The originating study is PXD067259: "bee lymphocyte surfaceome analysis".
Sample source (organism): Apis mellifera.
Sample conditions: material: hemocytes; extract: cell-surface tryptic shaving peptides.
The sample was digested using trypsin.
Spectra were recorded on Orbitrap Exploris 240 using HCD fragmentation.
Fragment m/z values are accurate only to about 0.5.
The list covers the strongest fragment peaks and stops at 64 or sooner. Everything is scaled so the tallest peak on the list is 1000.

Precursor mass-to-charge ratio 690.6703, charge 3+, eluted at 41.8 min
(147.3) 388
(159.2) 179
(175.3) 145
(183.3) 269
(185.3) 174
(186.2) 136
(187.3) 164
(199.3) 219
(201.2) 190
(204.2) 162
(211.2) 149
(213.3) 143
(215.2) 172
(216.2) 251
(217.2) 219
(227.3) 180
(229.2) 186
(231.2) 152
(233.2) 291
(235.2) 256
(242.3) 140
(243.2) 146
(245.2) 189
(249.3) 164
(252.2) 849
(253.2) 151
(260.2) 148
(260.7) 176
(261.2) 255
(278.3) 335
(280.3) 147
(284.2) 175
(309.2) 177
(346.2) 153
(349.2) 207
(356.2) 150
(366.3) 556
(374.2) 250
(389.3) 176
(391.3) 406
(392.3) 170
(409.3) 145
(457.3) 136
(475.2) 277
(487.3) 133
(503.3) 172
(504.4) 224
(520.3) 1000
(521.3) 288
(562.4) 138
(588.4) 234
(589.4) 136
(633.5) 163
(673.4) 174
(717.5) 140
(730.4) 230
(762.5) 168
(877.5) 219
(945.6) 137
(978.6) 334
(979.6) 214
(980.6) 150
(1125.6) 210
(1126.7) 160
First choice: NHNPGPLSQFTDEEILMK (99%)
Modifications: none | Molecular formula: C90H140N24O30S | Monoisotopic mass: 2068.9888 Da | Precursor error: +0.1 ppm | Explained intensity: 50% | Backbone bonds with an ion: 15 of 17 | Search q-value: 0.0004 | Source protein: Short/branched chain specific acyl-CoA dehydrogenase, mitochondrial (409712, A0A7M7R3X8) | Protein positions: 29-46 | Measured neutral mass: 2068.989 Da | Cleavage: one end was not made by the enzyme | Stretches of unproven order: N1-H2, P4-G5
Assignments:
- 147.3: y(1)
- 252.2: b(2)
- 260.2: y(2)-H2O
- 260.7: b(5)++
- 278.3: y(2)
- 309.2: b(6)++
- 349.2: b(3)-NH3
- 366.3: b(3)
- 391.3: y(3)
- 409.3: b(8)++
- 503.3: b(5)-NH3
- 504.4: y(4)
- 520.3: b(5)
- 521.3: b(5) 13C
- 588.4: b(11)-H2O++
- 633.5: y(5)
- 730.4: b(7)
- 762.5: y(6)
- 877.5: y(7)
- 945.6: b(9)
- 978.6: y(8)
- 979.6: y(8) 13C
- 1125.6: y(9)
- 1126.7: y(9) 13C